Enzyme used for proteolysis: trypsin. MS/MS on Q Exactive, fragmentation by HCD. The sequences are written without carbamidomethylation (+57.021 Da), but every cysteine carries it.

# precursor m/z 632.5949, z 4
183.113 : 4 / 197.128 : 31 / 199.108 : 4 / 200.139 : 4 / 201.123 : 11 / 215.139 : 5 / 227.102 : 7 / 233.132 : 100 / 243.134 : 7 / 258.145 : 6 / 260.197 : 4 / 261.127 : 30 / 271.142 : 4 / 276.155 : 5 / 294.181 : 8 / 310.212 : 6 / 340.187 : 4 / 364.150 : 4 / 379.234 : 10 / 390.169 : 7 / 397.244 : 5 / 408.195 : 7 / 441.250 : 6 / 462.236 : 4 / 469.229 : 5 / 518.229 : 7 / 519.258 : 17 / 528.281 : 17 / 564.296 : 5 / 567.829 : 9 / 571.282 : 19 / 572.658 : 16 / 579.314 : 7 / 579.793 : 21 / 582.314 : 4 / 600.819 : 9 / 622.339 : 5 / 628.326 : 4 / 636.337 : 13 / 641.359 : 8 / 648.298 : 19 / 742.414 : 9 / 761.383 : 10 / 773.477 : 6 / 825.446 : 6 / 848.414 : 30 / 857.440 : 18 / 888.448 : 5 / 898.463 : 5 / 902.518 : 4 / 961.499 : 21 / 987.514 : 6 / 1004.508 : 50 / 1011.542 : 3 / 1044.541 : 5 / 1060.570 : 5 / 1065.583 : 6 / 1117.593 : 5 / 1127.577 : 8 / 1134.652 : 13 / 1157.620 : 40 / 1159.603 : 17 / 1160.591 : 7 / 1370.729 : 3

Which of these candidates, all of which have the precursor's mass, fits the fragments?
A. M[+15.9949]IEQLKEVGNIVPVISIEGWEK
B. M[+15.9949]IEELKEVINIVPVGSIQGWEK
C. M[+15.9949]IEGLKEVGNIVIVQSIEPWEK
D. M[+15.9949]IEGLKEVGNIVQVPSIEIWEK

Answer: A

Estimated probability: 99%
Fragment matches: 183.11 -> int(IS-18), 197.13 -> b2-64, 201.12 -> int(IS), 215.14 -> int(IE-28), 233.13 -> a2, 243.13 -> int(IE), 258.15 -> y2-18, 261.13 -> b2, 271.14 -> int(VGN), 276.16 -> y2, 310.21 -> int(IVP), 390.17 -> b3, 397.24 -> int(PVIS), 462.24 -> y3, 518.23 -> b4, 519.26 -> y4, 571.28 -> b10-17^2+, 579.31 -> y10^2+, 579.79 -> b10^2+, 636.34 -> b11^2+, 648.30 -> y5, 742.41 -> y13^2+, 761.38 -> y6, 848.41 -> y7, 888.45 -> b7, 961.50 -> y8, 987.51 -> b8, 1044.54 -> b9, 1060.57 -> y9, 1117.59 -> b20-18^2+, 1157.62 -> y10, 1370.73 -> b12
Likely co-fragmented peptide: M[+15.9949]IFDTISFFK, 2+, precursor 632.82. Ions: 294.18 -> y2, 408.20 -> b3, 441.25 -> y3, 528.28 -> y4, 857.44 -> y7, 1004.51 -> y8